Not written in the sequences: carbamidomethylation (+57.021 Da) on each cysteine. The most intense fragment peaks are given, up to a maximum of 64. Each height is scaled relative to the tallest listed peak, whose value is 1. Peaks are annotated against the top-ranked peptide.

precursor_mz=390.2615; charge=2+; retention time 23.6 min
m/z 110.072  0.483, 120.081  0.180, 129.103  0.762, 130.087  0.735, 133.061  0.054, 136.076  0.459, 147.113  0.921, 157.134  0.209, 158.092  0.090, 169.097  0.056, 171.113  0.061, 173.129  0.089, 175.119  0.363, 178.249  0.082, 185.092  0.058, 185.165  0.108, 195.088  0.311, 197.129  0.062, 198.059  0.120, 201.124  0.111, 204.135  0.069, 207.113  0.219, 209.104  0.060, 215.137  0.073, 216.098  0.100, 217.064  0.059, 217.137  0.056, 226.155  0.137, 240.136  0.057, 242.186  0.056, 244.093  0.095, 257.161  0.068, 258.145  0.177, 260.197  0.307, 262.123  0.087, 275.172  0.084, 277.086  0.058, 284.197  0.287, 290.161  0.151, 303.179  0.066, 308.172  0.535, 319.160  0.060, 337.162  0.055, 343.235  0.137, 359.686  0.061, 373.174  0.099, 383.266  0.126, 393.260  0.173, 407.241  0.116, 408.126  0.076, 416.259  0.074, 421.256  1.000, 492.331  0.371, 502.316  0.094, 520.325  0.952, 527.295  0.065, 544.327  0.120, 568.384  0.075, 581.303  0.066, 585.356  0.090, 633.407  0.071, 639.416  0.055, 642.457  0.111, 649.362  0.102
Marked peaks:
ion	m/z
y(1) +K	147.113
y(2) +I	260.197
y(6)	642.457
b(2) +HG	195.088
b(3) +L	308.172
b(4) +L	421.256
b(5) +V	520.325
b(6) +I	633.407
y(1)-H2O	129.103
y(1)-NH3	130.087
y(2)-H2O	242.186
b(3)-H2O	290.161
b(5)-H2O	502.316
a(4)	393.260
a(5)	492.331
int. GL	171.113
int. GLLV	383.266
H immonium	110.072
Sequence: HGLLVIK
ID confidence: confident, 99%
Other possibilities: -
Formula: C37H66N10O8
Cleavages seen: 6 of 6
Observed mass: 778.508 Da
Residues the ladder does not order: none
Probable co-eluting peptide: ALVDEAPKPVK, charge 3, m/z 389.56; its peaks: b(3) 284.197, y(3) 343.235, y(5) 568.384, y(6) 639.416

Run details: The biological material was derived from Moorella thermoacetica ATCC 39073. Experimental condition: strain: ATCC 39073. Enzyme used for proteolysis: trypsin. Recorded with HCD fragmentation (instrument: Orbitrap Fusion Lumos).